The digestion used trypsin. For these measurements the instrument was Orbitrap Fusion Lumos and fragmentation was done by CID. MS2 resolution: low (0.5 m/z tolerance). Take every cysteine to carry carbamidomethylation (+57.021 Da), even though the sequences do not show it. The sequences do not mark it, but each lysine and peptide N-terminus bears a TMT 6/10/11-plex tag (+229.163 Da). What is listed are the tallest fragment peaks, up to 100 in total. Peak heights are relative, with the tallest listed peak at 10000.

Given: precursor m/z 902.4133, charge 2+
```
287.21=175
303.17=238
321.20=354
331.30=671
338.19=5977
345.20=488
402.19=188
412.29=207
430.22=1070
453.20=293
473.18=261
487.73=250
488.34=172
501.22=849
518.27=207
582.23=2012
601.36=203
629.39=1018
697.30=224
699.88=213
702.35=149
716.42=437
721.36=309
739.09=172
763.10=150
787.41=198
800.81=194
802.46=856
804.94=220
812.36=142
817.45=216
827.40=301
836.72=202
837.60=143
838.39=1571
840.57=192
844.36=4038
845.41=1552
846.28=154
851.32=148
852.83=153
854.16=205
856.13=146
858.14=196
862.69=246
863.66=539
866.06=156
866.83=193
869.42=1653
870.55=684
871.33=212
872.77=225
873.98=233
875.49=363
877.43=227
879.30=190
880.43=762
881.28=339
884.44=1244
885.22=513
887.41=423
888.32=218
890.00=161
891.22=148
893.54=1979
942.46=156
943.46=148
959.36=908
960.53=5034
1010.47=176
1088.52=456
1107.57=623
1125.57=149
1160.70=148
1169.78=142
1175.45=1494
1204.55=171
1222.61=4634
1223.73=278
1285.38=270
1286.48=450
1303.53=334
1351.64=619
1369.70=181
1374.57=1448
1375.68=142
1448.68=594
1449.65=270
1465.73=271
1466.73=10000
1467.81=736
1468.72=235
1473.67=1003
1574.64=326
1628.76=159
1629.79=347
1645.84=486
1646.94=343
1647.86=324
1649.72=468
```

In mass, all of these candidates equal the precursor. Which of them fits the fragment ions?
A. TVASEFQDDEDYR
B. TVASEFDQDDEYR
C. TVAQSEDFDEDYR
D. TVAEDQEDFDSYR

(C)
Matched b and y ions: 16 for A, 13 for B, 22 for C and 10 for D.

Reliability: high
Peak annotations: 303.17 = a1 | 321.20 = y2-NH3 | 331.30 = b1 | 338.19 = y2 | 412.29 = b2-H2O | 430.22 = b2 | 453.20 = y3 | 501.22 = b3 | 582.23 = y4 | 601.36 = a4 | 629.39 = b4 | 697.30 = y5 | 716.42 = b5 | 817.45 = a6 | 844.36 = y6 | 893.54 = p-H2O²⁺ | 959.36 = y7 | 960.53 = b7 | 1088.52 = y8 | 1107.57 = b8 | 1175.45 = y9 | 1222.61 = b9 | 1223.73 = b9 M+1 | 1286.48 = y10-NH3 | 1303.53 = y10 | 1351.64 = b10 | 1374.57 = y11 | 1375.68 = y11 M+1 | 1448.68 = b11-H2O | 1466.73 = b11 | 1467.81 = b11 M+1 | 1473.67 = y12 | 1629.79 = b12